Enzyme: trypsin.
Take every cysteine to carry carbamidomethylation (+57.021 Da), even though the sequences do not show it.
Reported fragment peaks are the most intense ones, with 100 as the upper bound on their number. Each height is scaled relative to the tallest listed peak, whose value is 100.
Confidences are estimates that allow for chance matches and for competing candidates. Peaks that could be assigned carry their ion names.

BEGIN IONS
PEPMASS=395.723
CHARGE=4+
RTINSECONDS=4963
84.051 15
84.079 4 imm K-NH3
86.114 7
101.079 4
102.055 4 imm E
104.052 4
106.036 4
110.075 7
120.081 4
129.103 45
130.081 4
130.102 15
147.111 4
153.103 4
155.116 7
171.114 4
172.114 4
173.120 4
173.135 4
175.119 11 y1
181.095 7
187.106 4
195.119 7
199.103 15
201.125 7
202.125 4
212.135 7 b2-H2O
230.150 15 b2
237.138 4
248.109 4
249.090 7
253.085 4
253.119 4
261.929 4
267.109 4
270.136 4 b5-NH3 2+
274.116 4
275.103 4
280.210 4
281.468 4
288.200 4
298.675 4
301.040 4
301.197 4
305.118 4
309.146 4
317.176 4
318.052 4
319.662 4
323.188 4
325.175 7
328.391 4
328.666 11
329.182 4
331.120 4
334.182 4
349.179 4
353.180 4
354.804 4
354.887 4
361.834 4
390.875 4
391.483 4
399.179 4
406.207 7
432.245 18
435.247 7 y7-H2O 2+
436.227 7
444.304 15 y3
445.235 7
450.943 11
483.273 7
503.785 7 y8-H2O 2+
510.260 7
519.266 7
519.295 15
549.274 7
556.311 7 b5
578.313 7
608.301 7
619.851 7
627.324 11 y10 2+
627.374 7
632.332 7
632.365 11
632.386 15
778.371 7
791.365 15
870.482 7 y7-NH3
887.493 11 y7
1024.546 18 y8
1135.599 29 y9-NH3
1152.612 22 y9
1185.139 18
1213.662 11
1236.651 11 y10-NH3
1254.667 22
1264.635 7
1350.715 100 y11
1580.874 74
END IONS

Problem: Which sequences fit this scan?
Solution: TKPTQHSVQELRR
How sure: 99%
Next best: none in contention

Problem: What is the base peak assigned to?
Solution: m/z 1350.715 corresponds to y11, i.e. the last 11 residues (PTQHSVQELRR), charge 1+.

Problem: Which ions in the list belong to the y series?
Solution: y1, y3, y7, y8, y9, y10 and y11.

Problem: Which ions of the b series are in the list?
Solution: b2 and b5.

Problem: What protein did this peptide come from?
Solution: CTP synthase (pyrG, O25116, Helicobacter pylori), residues 189 to 201.